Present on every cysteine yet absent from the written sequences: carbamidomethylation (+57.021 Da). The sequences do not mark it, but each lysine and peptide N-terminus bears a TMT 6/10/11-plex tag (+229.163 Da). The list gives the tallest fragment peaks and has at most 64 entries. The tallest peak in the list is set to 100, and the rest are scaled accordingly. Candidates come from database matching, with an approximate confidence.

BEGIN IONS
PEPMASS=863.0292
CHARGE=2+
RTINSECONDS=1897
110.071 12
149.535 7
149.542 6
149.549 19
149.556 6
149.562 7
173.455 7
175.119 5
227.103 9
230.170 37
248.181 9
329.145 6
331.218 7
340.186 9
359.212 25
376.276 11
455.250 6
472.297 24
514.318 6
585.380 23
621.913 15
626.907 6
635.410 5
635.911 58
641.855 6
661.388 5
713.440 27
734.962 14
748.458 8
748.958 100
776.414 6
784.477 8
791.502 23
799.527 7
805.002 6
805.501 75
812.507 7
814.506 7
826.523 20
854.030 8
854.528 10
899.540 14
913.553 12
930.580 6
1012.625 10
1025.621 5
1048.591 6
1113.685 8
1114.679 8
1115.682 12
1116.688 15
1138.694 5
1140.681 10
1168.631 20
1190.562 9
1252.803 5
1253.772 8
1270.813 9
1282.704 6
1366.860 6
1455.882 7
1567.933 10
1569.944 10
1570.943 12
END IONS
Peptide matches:
#1 ELQILYRGFK	likely, 80%
#2 ELIQLYRGFK	unlikely, 10%
The order of two neighbouring residues is in doubt.
Observed mass: 1724.044 Da
Identified fragments, taking the likeliest candidate: intact tag 230.170 | a1 331.218 | b1 359.212 | y1 376.276 | b2 472.297 | b4 713.440 | b5 826.523 | precursor-H2O^2 854.030 | precursor-H2O^2 isotope 854.528 | y5 899.540 | y6 1012.625 | y8 1253.772 | y9 1366.860

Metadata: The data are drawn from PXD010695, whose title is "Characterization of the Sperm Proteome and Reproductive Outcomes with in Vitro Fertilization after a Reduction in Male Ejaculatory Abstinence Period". The sample was sourced from Homo sapiens. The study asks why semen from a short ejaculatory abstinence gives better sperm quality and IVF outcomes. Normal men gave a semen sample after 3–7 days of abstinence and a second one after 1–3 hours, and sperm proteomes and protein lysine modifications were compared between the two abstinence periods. Sample conditions: material: sperm from semen; clinical group: normal. Digestion of the proteins employed trypsin. The fragmentation method was HCD, and the measurements were made on Orbitrap Fusion.